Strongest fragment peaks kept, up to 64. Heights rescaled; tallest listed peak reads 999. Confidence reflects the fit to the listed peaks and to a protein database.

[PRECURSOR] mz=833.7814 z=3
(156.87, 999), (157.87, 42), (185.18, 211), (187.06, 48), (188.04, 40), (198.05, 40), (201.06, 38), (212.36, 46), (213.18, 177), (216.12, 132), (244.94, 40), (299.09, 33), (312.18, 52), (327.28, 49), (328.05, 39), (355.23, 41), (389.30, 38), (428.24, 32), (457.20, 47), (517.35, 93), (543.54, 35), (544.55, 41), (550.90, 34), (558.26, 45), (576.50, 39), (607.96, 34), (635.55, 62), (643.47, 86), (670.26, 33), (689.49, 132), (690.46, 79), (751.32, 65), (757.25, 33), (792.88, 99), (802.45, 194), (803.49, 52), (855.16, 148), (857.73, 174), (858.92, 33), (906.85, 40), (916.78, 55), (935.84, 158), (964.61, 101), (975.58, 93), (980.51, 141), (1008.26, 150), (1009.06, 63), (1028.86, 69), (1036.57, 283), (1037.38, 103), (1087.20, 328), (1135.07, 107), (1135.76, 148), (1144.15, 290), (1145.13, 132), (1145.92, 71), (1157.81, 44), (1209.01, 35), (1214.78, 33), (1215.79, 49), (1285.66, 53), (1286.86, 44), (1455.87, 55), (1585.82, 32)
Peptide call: VLNTGSDVEEAVADALLLGDIRTK
Posterior probability: 99%
Calculated monoisotopic mass: 2498.3228 Da; Intensity explained: 42%; Source protein: CLIP-associating protein 2 (Clasp2, Q8BRT1); Protein positions: 576-599
Matched peaks: 1087.20 = y21^2, 1144.15 = y22^2, 1036.57 = y20^2, 185.18 = a2, 802.45 = y7, 213.18 = b2, 857.73 = y16^2, 1008.26 = y19^2, 689.49 = y6, 1135.07 = y22-H2O^2, 964.61 = y18^2, 792.88 = b16^2 or y15^2, 517.35 = y4, 643.47 = y12^2 or b13^2, 1455.87 = y14, 803.49 = y7 isotope, 327.28 = b3, 299.09 = a3, 670.26 = b7-NH3, 428.24 = b4

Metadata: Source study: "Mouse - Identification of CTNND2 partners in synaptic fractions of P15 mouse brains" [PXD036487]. Sample organism: Mus musculus. Experimental condition: strain: Swiss; material: brain synaptic membrane fraction; time: postnatal day 15. The protein sample was treated with trypsin for digestion. Instrument used: Orbitrap Fusion. Fragmentation used: HCD. Fragment masses are of low resolution, good to about 0.5 m/z.